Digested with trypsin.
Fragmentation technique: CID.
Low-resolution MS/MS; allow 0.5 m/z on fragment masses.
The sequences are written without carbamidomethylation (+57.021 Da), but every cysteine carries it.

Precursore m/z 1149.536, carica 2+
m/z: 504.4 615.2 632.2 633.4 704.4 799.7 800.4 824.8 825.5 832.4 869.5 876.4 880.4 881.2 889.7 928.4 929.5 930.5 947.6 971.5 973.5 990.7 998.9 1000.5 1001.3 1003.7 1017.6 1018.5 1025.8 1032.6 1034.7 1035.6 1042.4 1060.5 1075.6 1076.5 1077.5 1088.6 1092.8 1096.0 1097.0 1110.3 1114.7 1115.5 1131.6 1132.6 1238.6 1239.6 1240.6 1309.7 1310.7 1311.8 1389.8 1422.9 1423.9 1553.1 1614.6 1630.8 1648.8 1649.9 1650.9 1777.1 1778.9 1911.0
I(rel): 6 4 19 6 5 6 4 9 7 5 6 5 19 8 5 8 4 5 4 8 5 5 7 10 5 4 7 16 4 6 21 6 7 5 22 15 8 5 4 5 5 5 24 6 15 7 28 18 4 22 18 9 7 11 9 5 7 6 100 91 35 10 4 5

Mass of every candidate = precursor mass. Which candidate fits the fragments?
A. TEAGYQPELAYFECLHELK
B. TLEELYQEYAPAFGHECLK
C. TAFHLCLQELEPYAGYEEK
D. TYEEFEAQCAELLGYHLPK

Option A. How many b and y ions does each candidate match? 13 for A, 3 for B, 3 for C and 5 for D.

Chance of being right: 99%
Labelled peaks: 799.7 is y6 | 928.4 is y7 | 1075.6 is y8 | 1238.6 is y9 | 1309.7 is y10 | 1422.9 is y11 | 1648.8 is y13 | 824.8 is y13²⁺ | 1777.1 is y14 | 1034.7 is y17²⁺ | 876.4 is b8 | 1060.5 is b10 | 1630.8 is y13-H2O | 504.4 is b5-H2O | 632.2 is b6-H2O | 971.5 is b9-H2O | 1042.4 is b10-H2O | 1032.6 is a10 | 929.5 is y7 M+1 | 1076.5 is y8 M+1 | 1239.6 is y9 M+1 | 1310.7 is y10 M+1 | 1423.9 is y11 M+1 | 1649.9 is y13 M+1